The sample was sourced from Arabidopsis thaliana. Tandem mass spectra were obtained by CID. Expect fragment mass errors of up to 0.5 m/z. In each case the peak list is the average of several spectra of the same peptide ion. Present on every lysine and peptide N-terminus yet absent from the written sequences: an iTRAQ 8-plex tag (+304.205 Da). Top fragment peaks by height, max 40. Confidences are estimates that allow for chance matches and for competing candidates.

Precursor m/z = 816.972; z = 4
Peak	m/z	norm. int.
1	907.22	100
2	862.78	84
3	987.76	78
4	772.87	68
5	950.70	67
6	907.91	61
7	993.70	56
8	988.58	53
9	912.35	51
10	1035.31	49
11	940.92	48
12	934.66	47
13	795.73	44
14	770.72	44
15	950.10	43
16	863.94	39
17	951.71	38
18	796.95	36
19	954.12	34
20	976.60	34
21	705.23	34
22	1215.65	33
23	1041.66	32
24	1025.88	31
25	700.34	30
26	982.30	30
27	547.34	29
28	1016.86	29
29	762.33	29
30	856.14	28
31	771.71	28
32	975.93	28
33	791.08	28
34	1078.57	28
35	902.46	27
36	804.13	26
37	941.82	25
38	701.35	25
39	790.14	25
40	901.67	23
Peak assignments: 547.34 b2+, 700.34 y6+, 705.23 b10++, 856.14 b21+++, 862.78 b13++, 901.67 b5+, 912.35 b14++, 940.92 b15++, 950.10 y26+++, 950.70 y8+, 951.71 y8+ 13C, 975.93 b16++, 1016.86 b17-H2O++, 1025.88 b17++, 1078.57 y9+, 1215.65 y10+
Candidate: LEPTRPSIPIMLAVGAVHQHLIQNGLR
Probability correct: 99%
Alternative assignments: none close
Chemical formula: C139[13C]7H246N43[15N]O38S
Theoretical neutral mass: 3263.8596 Da
Bonds covered: 12 of 26
Protein match: Ferredoxin-dependent glutamate synthase 1, chloroplastic/mitochondrial (GLU1, Q9ZNZ7)
Organism: Arabidopsis thaliana
Residues the ladder does not order: P3-R5, P6-I10, M11-A13, H20-L21, I22-R27